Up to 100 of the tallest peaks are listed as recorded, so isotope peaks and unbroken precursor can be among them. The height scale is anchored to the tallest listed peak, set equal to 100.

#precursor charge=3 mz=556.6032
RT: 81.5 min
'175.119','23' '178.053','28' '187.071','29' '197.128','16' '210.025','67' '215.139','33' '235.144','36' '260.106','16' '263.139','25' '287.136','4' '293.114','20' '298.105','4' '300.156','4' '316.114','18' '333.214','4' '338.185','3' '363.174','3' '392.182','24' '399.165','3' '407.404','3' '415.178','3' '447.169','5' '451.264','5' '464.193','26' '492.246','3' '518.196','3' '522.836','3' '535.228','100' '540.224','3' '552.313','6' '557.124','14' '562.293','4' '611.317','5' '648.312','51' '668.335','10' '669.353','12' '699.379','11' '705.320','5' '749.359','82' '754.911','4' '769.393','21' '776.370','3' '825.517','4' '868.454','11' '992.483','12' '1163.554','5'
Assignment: VYEIGEEVTLAC(cam)ER - very strong
Modifications: carbamidomethylation on C12 | Precursor mass error: +0.3 ppm | Backbone bonds with an ion: 9 of 13 | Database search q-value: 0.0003 | Precursor neutral mass: 1666.788 Da | Stretches of unproven order: V1-Y2, E6-V8, C12-E13
Fragment annotation: 175.119 (y1+) | 464.193 (y3+) | 535.228 (y4+) | 648.312 (y5+) | 749.359 (y6+) | 1163.554 (y10+) | 263.139 (b2+) | 392.182 (b3+) | 562.293 (b5+) | 287.136 (y2-NH3+) | 447.169 (y3-NH3+) | 518.196 (y4-NH3+) | 235.144 (a2+) | 187.071 (int(GE)) | 197.128 (int(TL-H2O)) | 215.139 (int(TL)) | 293.114 (int(YE)) | 298.105 (int(GEE-H2O)) | 300.156 (int(EIG)) | 316.114 (int(GEE))

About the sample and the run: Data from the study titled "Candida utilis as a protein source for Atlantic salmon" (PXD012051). The sample was sourced from Salmo salar. Recorded for this sample: material: blood plasma. Digestion: trypsin. Acquisition instrument: Q Exactive.